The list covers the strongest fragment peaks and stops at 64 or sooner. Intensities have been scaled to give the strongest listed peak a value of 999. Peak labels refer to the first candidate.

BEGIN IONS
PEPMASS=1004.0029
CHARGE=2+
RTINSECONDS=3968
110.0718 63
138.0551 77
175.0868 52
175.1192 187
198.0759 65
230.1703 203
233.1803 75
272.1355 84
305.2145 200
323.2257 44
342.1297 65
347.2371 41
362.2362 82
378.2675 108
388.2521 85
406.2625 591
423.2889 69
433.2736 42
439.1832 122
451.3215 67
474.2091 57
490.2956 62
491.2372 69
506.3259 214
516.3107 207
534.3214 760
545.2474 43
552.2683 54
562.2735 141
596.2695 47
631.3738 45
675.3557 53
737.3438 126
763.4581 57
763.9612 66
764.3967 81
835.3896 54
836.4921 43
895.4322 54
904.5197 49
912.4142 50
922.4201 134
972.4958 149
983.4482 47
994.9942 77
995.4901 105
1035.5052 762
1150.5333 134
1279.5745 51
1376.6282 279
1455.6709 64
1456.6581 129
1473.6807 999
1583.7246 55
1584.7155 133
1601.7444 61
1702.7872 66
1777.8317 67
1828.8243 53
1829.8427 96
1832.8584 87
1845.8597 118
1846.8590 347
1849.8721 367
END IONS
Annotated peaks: y1 +R = 175.1192; y3 +W(ox)N = 491.2372; y4 +A = 562.2735; y5 +I = 675.3557; y6 +C(cam) = 835.3896; y7 +S = 922.4201; y8 +I = 1035.5052; y9 +D = 1150.5333; y10 +E = 1279.5745; y11 +P = 1376.6282; y12 +P = 1473.6807; y12^2 = 737.3438; y13 +Q = 1601.7444; b1 +(tmtpro)-T = 406.2625; b2 +Q = 534.3214; b3 +P = 631.3738; b6 +PED = 972.4958; y2-NH3 = 272.1355; y3-NH3 = 474.2091; y4-NH3 = 545.2474; y12-H2O = 1455.6709; y12-NH3 = 1456.6581; y13-H2O = 1583.7246; y13-NH3 = 1584.7155; b2-H2O = 516.3107; a1 = 378.2675; a2 = 506.3259; p-H2O^2 = 994.9942; p-NH3^2 = 995.4901; internal PED = 342.1297; internal PPED = 439.1832; internal PPEDI = 552.2683; cleaved tag = 305.2145
Hits:
- (tmtpro)-TQPPEDISC(cam)IAW(ox)NR, probability 75%
- none of these, probability 25%
Observed mass: 2005.991 Da

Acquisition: Host proteins cross-linked to influenza A haemagglutinin were knocked down by siRNA in A549 cells, and the effect on the host proteome and on haemagglutinin glycosylation after infection was measured. Full proteome and glycopeptide-enriched samples were TMT-labelled, pooled and pre-fractionated before LC-MS/MS; these runs are full-proteome fractions of one TMT set. Cells lysed in strong lysis buffer, trypsin digestion, TMT labelling, glycopeptide enrichment with phenylboronic acid beads (glyco proteome), off-line pre-fractionation, nano-LC-MS/MS on Orbitrap (Q Exactive Plus / Exploris 480). The sample: organism: Homo sapiens; influenza A virus; strain: A549; material: cells; fraction: F14. Digested with trypsin. MS2 fragmentation method: HCD.